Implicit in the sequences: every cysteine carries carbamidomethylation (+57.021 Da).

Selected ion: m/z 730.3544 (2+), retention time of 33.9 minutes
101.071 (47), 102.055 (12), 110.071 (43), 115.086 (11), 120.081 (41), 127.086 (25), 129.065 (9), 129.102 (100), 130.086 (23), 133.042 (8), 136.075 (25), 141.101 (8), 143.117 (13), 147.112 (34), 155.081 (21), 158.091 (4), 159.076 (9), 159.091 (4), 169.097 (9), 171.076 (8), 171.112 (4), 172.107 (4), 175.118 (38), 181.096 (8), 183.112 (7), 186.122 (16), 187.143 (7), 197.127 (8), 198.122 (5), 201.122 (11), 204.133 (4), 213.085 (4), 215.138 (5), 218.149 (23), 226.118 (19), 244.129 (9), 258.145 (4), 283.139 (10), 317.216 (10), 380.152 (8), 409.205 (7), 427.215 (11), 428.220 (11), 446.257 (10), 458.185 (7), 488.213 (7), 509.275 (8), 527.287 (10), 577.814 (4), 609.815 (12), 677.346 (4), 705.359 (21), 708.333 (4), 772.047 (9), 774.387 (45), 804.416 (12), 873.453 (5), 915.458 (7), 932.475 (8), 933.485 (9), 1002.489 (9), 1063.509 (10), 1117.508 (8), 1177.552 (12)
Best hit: GPQNMQVCVEVAK
ID confidence: 99%
Competing matches: -
Modified residues: only the fixed ones | Precursor error: -1.1 ppm | Matched intensity: 47% | Neutral mass: 1458.694 Da | Residues whose order the peaks leave open: G1-P2, C8-V9
Matched peaks: {"147.112": "y1 +K", "218.149": "y2 +A", "317.216": "y3 +V", "446.257": "y4 +E", "705.359": "y6 +CV", "804.416": "y7 +V", "932.475": "y8 +Q", "1063.509": "y9 +M", "1177.552": "y10 +N", "155.081": "b2 +GP", "283.139": "b3 +Q", "129.102": "y1-H2O", "130.086": "y1-NH3", "201.122": "y2-NH3", "915.458": "y8-NH3", "380.152": "b4-NH3", "127.086": "a2", "488.213": "internal VCVE", "101.071": "imm Q", "102.055": "imm E", "133.042": "imm C(cam)", "933.485": "y8 iso1"}

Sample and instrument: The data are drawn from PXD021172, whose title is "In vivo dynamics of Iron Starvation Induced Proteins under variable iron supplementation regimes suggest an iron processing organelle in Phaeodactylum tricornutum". The material is from Phaeodactylum tricornutum. The sample: material: cells. Digestion protease: trypsin. Spectra from Q Exactive Plus.